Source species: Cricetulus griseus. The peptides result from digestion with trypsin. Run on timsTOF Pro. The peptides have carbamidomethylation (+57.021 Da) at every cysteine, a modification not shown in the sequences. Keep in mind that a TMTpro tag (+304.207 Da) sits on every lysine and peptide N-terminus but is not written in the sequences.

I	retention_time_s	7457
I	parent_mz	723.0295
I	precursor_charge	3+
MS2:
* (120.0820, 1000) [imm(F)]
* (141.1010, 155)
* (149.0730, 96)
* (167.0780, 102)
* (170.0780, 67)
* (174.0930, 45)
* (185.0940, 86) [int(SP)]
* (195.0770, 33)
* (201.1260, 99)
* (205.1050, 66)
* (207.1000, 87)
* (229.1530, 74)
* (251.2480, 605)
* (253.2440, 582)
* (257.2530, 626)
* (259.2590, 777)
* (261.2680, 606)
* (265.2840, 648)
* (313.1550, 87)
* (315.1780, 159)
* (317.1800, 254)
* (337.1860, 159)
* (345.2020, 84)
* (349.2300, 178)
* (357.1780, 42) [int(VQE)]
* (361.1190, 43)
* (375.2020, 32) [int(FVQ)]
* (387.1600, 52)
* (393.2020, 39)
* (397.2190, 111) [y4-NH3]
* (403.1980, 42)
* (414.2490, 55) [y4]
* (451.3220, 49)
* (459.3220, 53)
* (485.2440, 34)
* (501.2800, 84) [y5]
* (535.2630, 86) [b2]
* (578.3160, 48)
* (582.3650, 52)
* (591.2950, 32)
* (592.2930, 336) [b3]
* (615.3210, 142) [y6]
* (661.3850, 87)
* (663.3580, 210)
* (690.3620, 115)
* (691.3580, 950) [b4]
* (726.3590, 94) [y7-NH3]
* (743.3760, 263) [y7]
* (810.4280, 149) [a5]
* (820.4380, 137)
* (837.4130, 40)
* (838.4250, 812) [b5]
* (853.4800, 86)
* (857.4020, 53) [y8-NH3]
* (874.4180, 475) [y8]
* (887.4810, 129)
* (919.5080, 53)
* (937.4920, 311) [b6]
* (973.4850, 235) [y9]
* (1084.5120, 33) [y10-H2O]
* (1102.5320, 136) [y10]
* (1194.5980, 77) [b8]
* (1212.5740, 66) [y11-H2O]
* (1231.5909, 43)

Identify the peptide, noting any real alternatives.
DDGVFVQEVMQNSPAAR (firm)